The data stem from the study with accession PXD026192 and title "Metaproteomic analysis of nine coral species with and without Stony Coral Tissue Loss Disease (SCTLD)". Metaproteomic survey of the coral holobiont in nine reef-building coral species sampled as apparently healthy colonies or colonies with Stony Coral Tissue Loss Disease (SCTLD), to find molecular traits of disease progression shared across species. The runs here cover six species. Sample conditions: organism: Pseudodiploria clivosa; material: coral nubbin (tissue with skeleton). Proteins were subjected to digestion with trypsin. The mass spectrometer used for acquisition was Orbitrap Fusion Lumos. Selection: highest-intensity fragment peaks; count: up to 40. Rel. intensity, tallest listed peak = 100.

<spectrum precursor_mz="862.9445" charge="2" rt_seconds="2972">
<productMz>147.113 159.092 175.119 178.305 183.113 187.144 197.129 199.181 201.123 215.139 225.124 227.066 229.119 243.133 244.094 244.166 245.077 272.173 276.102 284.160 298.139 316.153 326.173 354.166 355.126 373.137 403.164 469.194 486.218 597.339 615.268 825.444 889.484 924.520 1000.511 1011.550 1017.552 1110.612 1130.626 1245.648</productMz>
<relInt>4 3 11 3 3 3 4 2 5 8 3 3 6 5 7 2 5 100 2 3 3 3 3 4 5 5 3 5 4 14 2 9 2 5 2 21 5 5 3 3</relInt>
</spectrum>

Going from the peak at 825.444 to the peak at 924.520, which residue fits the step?
Here the gap is 99.076, a match for valine (V) with its residue mass of 99.068.

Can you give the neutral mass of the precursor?
Applying (m/z − 1.00728) × 2 yields 1723.874 Da.

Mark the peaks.
175.119  y1
197.129  internal VP
201.123  internal VE-CO
215.139  a2
225.124  b2-H2O
227.066  internal ED-H2O
229.119  internal VE
243.133  b2
244.094  internal DQ
245.077  internal ED
272.173  y2
298.139  internal SVE-H2O
316.153  internal SVE
326.173  internal EVP
354.166  b3-H2O
355.126  internal EDQ-H2O
373.137  internal EDQ
469.194  b4-H2O
486.218  internal LEDQ
597.339  y5
615.268  b5
825.444  y7
924.520  y8
1011.550  y9
1110.612  y10

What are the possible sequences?
1) ELEDQVSVEVPIDPR	almost certain

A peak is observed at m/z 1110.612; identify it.
m/z 1110.612 is assigned as y10, that is, the last 10 residues (VSVEVPIDPR), charge 1+.